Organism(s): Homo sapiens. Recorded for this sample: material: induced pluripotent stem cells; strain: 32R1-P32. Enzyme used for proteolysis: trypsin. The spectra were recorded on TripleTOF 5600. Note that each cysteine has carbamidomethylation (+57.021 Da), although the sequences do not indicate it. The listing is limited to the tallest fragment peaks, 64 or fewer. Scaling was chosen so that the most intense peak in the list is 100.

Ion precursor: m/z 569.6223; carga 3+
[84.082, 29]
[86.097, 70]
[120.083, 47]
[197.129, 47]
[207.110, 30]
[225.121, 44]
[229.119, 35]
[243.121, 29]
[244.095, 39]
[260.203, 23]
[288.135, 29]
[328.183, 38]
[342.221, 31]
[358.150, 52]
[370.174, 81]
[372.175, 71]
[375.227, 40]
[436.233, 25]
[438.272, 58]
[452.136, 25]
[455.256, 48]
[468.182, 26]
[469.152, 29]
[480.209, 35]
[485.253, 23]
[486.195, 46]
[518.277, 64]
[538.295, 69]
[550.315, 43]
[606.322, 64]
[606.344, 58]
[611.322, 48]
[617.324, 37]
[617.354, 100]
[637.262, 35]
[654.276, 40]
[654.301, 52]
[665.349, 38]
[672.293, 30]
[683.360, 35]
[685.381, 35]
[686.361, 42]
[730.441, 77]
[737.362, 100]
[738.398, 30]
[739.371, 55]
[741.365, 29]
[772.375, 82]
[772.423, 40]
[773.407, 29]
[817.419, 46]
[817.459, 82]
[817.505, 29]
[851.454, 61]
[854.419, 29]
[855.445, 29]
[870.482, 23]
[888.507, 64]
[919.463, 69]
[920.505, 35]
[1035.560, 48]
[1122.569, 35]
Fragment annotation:
ion	m/z
imm(L/I)	86.097
imm(F)	120.083
int EEL	372.175
b4-H2O	468.182
b4	486.195
y4	518.277
y5	617.354
b6-H2O	654.276
b6	672.293
y6	730.441
y7	817.459
y8-H2O	870.482
y8	888.507
y9	1035.560
Proposed sequence: QNDQVSFASLVEELK
ID confidence: 99%
Formula: C74H119N19O27 | Theoretical neutral mass: 1705.8523 Da | Precursor mass error: -4.2 ppm | Backbone bonds with an ion: 7 of 14 | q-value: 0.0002 | Taxon: Homo sapiens | Precursor neutral mass: 1705.845 Da | Order taken from the database: Q1-Q4, V5-S6, E12-K15